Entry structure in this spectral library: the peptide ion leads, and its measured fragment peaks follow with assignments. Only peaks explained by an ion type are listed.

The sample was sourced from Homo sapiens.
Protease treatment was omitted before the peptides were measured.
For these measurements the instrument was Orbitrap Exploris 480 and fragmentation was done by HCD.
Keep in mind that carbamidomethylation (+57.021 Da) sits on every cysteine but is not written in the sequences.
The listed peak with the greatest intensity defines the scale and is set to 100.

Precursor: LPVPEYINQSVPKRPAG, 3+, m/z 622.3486
136.076[18%] "imm Y"
169.134[41%] "internal PV-CO"
183.149[34%] "a(2)"
197.128[19%] "internal PV"
199.108[12%] "internal PE-CO"
211.144[67%] "b(2)"
226.118[4%] "y(3)-H2O"
227.102[25%] "internal PE"
244.130[7%] "y(3)"
310.213[12%] "b(3)"
313.192[15%] "y(6)++"
382.253[5%] "internal PKR"
390.166[29%] "internal PEY"
400.231[7%] "y(4)"
503.247[8%] "internal PEYI"
519.279[30%] "y(14)+++"
527.293[6%] "y(10)++"
528.323[3%] "y(5)"
583.835[4%] "y(11)++"
608.357[4%] "y(6)-NH3"
617.293[6%] "internal PEYIN"
625.379[100%] "y(6)"
656.857[5%] "y(12)-NH3++"
665.368[21%] "y(12)++"
699.378[7%] "b(6)"
724.451[13%] "y(7)"
729.885[10%] "y(13)++"
745.347[6%] "internal PEYINQ"
769.407[5%] "y(14)-H2O++"
769.907[11%] "y(14)-NH3++"
778.415[88%] "y(14)++"
811.478[28%] "y(8)"
827.950[10%] "y(15)++"
926.496[4%] "b(8)"
939.541[12%] "y(9)"
1036.542[5%] "b(9)-H2O"
1053.580[31%] "y(10)"
1166.667[11%] "y(11)"
1329.731[8%] "y(12)"
Match confidence: 99%

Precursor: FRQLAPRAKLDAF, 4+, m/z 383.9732
120.081[100%] "imm F"
166.086[25%] "y(1)"
216.621[3%] "b(3)++"
237.123[5%] "y(2)"
287.150[12%] "b(2)-NH3"
304.176[9%] "b(2)"
404.239[4%] "a(3)"
432.235[16%] "b(3)"
453.291[3%] "internal PRAK"
459.263[20%] "y(8)++"
462.606[3%] "y(12)+++"
494.781[8%] "y(9)++"
517.326[5%] "a(4)"
528.289[4%] "b(4)-NH3"
534.828[4%] "b(9)++"
545.319[9%] "b(4)"
551.321[2%] "y(10)++"
582.859[3%] "b(10)-NH3++"
591.369[3%] "b(10)++"
648.884[3%] "b(11)++"
681.404[5%] "internal PRAKLD"
Match confidence: 99%

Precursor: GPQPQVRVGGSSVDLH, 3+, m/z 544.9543
110.071[38%] "imm H"
127.087[45%] "a(2)"
155.082[31%] "b(2)"
156.077[100%] "y(1)"
198.125[3%] "internal PQ-CO"
226.119[14%] "internal PQ"
251.151[4%] "y(2)-H2O"
255.146[4%] "a(3)"
265.129[3%] "b(3)-H2O"
269.161[27%] "y(2)"
283.140[8%] "b(3)"
384.187[5%] "y(3)"
483.255[2%] "y(4)"
513.765[2%] "y(10)++"
563.313[2%] "y(11)++"
618.822[2%] "y(12)-NH3++"
627.329[3%] "y(12)++"
666.853[4%] "y(13)-H2O++"
667.352[5%] "y(13)-NH3++"
675.861[51%] "y(13)++"
730.883[4%] "b(15)-NH3++"
731.379[13%] "y(14)-NH3++"
739.882[3%] "y(14)++"
771.374[2%] "y(8)"
Match confidence: 99%

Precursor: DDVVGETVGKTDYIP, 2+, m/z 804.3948
116.071[100%] "y(1)"
129.102[40%] "internal VG-CO"
136.076[52%] "imm Y"
157.098[4%] "internal VG"
186.125[4%] "internal GK"
187.072[5%] "internal GE"
203.067[3%] "a(2)"
229.155[5%] "y(2)"
231.061[9%] "b(2)"
302.136[4%] "a(3)"
330.130[25%] "b(3)"
380.147[4%] "internal TDY"
402.202[3%] "internal GKTD"
429.198[8%] "b(4)"
698.296[7%] "b(7)-H2O"
716.313[5%] "b(7)"
797.366[6%] "b(8)-H2O"
1216.571[25%] "b(12)"
1379.637[16%] "b(13)"
Match confidence: 99%

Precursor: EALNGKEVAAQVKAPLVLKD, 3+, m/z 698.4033
173.092[38%] "a(2)"
183.077[19%] "b(2)-H2O"
183.149[12%] "internal PL-CO"
200.103[8%] "internal AQ"
201.087[57%] "b(2)"
211.144[26%] "internal PL"
228.135[12%] "internal LN"
228.171[12%] "internal VK"
242.186[42%] "internal LK"
245.112[15%] "y(2)-NH3"
262.140[100%] "y(2)"
282.182[8%] "internal APL"
296.161[8%] "b(3)-H2O"
310.213[33%] "internal PLV"
314.172[11%] "b(3)"
375.224[30%] "y(3)"
381.249[14%] "internal APLV"
423.296[15%] "internal PLVL"
556.298[8%] "b(11)++"
655.391[8%] "y(19)+++"
684.435[35%] "y(6)"
692.401[12%] "parent-H2O+++"
692.735[20%] "parent-NH3+++"
696.387[13%] "b(14)-H2O++"
705.392[19%] "b(14)++"
724.357[9%] "b(7)-H2O"
740.941[8%] "y(14)++"
742.373[11%] "b(7)"
755.467[29%] "y(7)"
810.463[12%] "b(16)++"
823.427[9%] "b(8)-H2O"
833.500[12%] "y(16)++"
841.443[16%] "b(8)"
859.996[13%] "b(17)++"
860.495[15%] "b(17)++ M+1"
883.563[29%] "y(8)"
890.524[12%] "y(17)++"
894.471[12%] "b(9)-H2O"
912.481[17%] "b(9)"
916.538[8%] "b(18)++"
965.499[8%] "b(10)-H2O"
982.630[18%] "y(9)"
1093.569[8%] "b(11)-H2O"
1094.548[8%] "b(11)-NH3"
1111.571[17%] "b(11)"
1192.638[9%] "b(12)-H2O"
1193.630[12%] "b(12)-NH3"
1210.648[23%] "b(12)"
Match confidence: 99%

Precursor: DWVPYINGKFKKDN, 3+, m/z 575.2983
120.081[3%] "imm F"
136.076[10%] "imm Y"
169.134[5%] "internal VP-CO"
197.128[5%] "internal VP"
233.128[46%] "internal PY-CO"
261.123[47%] "internal PY"
274.119[95%] "a(2)"
284.101[26%] "b(2)-H2O"
302.113[100%] "b(2)"
360.192[4%] "internal VPY"
374.208[7%] "internal PYI"
376.183[9%] "y(3)"
401.182[4%] "b(3)"
441.907[4%] "y(11)+++"
442.242[4%] "y(11)+++ M+1"
475.758[4%] "y(8)++"
488.249[5%] "internal PYIN"
504.277[6%] "y(4)"
532.297[9%] "y(9)++"
613.830[11%] "y(10)++"
651.345[9%] "y(5)"
653.845[24%] "y(11)-NH3++"
662.356[58%] "y(11)++"
673.362[4%] "internal PYINGK"
711.891[9%] "y(12)++"
818.452[4%] "y(7)-H2O"
836.463[10%] "y(7)"
933.480[9%] "y(8)-NH3"
950.507[20%] "y(8)"
1046.563[7%] "y(9)-NH3"
1063.588[14%] "y(9)"
1226.658[6%] "y(10)"
Match confidence: 99%